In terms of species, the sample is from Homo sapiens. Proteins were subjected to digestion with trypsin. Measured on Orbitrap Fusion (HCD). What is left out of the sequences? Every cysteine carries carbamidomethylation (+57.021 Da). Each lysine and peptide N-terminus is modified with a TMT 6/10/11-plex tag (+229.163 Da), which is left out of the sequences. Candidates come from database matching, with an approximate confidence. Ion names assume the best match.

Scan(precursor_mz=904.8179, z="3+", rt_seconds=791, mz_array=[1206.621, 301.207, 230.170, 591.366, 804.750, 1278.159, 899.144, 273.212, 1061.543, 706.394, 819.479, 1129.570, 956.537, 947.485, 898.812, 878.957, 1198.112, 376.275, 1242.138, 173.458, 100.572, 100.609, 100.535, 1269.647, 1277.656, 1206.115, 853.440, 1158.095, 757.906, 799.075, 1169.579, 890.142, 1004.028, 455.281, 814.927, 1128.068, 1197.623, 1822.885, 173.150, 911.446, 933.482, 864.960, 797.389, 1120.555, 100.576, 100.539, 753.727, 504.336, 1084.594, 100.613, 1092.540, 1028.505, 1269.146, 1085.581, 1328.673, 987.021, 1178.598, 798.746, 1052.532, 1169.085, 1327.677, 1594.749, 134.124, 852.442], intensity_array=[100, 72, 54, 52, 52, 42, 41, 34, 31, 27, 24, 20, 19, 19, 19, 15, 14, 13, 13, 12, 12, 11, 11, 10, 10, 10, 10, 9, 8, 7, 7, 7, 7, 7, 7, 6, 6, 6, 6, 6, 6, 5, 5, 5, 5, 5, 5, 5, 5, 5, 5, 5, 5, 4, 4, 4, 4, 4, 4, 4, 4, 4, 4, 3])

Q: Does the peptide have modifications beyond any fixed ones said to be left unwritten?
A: Modifications to report: none.

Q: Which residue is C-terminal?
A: Lysine, symbol K.

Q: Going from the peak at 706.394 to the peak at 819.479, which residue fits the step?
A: Gap: 113.085 | Match: leucine or isoleucine (L/I) | Residue mass: 113.084

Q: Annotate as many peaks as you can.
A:
mz,ion
230.170,tag ion
273.212,a1
301.207,b1
376.275,y1
455.281,b3
504.336,y2
591.366,y3
706.394,y4
757.906,b10^2
804.750,y17^3
814.927,b11^2
819.479,y5
878.957,b12^2
898.812,parent-H2O^3
899.144,parent-NH3^3
947.485,b13^2
956.537,y6
987.021,y12^2
1004.028,b14^2
1028.505,b8
1052.532,b15-H2O^2
1061.543,b15^2
1084.594,y7
1158.095,y16^2
1169.085,b17^2
1169.579,b17^2 M+1
1197.623,y17-H2O^2
1198.112,y17-NH3^2
1206.621,y17^2
1327.677,y9
1328.673,y9 M+1

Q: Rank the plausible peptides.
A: {"APGPSTCQKENQHLDSQK": 0.99}